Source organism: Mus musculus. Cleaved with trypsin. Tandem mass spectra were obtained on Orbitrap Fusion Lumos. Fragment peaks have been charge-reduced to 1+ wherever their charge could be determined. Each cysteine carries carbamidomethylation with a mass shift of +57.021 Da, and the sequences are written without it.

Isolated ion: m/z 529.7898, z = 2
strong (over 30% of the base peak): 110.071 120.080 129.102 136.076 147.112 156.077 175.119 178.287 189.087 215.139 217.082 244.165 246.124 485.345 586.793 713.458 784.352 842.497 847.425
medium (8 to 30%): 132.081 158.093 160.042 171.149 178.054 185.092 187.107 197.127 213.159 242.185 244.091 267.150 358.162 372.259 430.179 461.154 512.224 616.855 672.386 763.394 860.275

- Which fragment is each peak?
  129.102 (y1-H2O); 147.112 (y1); 189.087 (a2); 217.082 (b2); 244.165 (y2); 358.162 (EDI internal); 372.259 (y3); 461.154 (b4); 485.345 (y4); 713.458 (y6); 842.497 (y7)

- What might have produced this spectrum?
  SEEDILKPK (99%)

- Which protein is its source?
  Nucleolar protein 8 (Nol8, Q3UHX0), residues 538 to 546.